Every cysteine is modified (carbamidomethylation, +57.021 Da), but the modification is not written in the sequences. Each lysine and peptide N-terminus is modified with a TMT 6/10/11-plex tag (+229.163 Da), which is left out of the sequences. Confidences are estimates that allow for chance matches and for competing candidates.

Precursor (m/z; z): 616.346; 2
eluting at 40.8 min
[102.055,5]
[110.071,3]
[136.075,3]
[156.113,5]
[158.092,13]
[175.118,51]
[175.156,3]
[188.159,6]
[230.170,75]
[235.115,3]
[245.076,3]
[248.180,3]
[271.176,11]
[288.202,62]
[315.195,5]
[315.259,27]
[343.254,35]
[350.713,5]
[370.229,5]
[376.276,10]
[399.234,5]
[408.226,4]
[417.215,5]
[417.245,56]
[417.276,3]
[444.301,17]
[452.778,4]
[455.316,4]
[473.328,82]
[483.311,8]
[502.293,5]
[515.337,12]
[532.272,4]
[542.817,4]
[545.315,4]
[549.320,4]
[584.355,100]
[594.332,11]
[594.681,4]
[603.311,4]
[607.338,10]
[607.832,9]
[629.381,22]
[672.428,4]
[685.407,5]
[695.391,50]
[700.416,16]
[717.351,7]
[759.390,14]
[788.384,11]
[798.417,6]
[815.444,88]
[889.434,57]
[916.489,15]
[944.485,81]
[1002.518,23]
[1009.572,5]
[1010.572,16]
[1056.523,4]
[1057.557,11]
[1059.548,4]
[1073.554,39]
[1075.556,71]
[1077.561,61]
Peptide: ITANADELR, probability 99%
Molecular formula: C49[13C]4H91N14[15N]O18; Backbone bonds with an ion: 8 of 8; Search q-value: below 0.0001; From protein: Apolipoprotein A-IV (APOA4, M3W955); Location: 256-264; Protein's organism: Felis catus; Precursor neutral mass: 1230.677 Da; Order not fixed by the main ion series: none
Ions assigned: 102.06 [imm E] | 158.09 [y1-NH3] | 175.12 [y1] | 230.17 [tag ion] | 245.08 [int(DE)] | 271.18 [y2-NH3] | 288.20 [y2] | 315.26 [a1] | 343.25 [b1] | 399.23 [y3-H2O] | 417.25 [y3] | 444.30 [b2] | 515.34 [b3] | 532.27 [y4] | 603.31 [y5] | 607.34 [precursor-H2O++] | 607.83 [precursor-NH3++] | 629.38 [b4] | 700.42 [b5] | 717.35 [y6] | 788.38 [y7] | 798.42 [b6-NH3] | 815.44 [b6] | 889.43 [y8] | 916.49 [a7] | 944.49 [b7]

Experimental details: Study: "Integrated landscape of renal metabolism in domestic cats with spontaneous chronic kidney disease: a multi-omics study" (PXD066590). Material from Felis catus was analysed. The sample: material: kidney cortex. enzyme=trypsin. The experiment used Orbitrap Fusion Lumos as its mass spectrometer.